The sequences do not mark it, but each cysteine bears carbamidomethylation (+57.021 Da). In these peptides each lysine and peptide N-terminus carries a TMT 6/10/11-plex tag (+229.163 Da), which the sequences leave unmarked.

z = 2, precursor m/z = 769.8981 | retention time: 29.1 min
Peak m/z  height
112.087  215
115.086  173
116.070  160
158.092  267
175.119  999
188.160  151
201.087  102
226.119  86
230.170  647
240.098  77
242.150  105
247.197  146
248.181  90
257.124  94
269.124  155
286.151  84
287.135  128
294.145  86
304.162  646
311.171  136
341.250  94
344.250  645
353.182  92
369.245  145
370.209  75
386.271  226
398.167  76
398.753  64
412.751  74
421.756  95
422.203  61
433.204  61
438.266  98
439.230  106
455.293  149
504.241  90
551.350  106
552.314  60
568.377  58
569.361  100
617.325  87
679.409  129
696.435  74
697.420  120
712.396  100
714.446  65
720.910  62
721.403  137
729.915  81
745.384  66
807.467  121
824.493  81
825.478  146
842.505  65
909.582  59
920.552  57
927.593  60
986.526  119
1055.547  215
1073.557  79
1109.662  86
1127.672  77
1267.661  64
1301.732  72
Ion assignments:
175.119	y1 +R
304.162	y2 +E
433.204	y3 +E
504.241	y4 +A
617.325	y5 +L
745.384	y6 +Q
986.526	y8 +LQ
386.271	b1 +R
158.092	y1-NH3
286.151	y2-H2O
287.135	y2-NH3
1055.547	y9-H3PO4
455.293	b2-H3PO4
568.377	b3-H3PO4
696.435	b4-H3PO4
824.493	b5-H3PO4
412.751	b5-H3PO4(2+)
720.910	parent-H3PO4(2+)
370.209	internal-LQQ
112.087	R-NH3 immonium
230.170	tag ion
First choice: RS[Phospho]LQQLAEER
Certainty: near certain
PTMs: phosphorylation on S2
Formula: C58[13C]4H109N19[15N]O23P
Theoretical neutral mass: 1537.7817 Da
Share of listed intensity explained: 48%
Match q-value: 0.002
Order taken from the database: L3-Q4

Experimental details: Sample source (organism): Homo sapiens. Experimental condition: strain: SGBS; material: preadipocyte cells; extract: TiO2-enriched phosphopeptides; multiplexed conditions: control and GPR146 knockdown, 3 replicates each. Enzyme: trypsin. MS instrument: Orbitrap Fusion Lumos | fragmentation: HCD.